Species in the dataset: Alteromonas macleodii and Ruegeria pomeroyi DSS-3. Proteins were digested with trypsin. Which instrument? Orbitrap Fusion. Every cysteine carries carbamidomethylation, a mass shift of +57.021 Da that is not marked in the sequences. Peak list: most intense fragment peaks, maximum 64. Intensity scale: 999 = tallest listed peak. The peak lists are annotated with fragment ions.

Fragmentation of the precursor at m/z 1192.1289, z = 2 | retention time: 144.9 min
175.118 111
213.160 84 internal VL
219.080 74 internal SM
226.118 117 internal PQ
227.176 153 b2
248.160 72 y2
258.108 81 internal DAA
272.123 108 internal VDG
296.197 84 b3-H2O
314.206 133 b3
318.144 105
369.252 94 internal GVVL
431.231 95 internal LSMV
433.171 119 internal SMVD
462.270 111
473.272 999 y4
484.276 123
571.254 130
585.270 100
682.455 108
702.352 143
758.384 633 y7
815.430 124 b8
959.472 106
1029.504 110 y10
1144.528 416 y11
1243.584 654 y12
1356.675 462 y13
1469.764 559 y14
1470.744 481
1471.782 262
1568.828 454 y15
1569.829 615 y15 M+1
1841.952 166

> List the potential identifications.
{"ILSMVDGVVLLVDAAEGPMPQTK": 0.99}